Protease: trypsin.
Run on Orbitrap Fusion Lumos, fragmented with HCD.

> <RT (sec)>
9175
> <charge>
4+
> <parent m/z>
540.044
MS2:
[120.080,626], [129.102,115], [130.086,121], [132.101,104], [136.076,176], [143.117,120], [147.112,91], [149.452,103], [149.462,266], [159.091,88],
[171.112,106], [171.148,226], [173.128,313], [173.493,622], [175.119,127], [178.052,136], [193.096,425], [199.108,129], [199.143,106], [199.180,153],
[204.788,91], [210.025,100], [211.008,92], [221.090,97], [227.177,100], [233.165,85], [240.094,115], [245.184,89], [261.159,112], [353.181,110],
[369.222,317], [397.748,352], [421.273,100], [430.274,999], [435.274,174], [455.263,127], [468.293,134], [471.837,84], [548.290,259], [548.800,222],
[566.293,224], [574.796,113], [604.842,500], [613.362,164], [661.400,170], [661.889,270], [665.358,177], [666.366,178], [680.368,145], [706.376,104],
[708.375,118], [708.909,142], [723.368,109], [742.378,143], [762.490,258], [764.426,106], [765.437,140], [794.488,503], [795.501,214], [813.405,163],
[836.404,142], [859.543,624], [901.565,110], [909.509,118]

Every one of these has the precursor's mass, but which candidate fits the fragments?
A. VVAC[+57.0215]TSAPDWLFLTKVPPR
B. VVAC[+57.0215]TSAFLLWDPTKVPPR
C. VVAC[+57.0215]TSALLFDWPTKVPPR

Answer: B (VVAC[+57.0215]TSAFLLWDPTKVPPR). Count the b and y ions that match: 4 for A, 11 for B and 7 for C.

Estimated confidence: near certain
Interpreted peaks:
m/z 175.119: y1
m/z 369.222: y3
m/z 468.293: y4
m/z 794.488: y7
m/z 397.748: y7²⁺
m/z 909.509: y8
m/z 455.263: y8²⁺
m/z 548.290: y9²⁺
m/z 604.842: y10²⁺
m/z 199.143: b2
m/z 836.404: b8
m/z 171.148: a2
m/z 120.080: Imm-F
m/z 159.091: Imm-W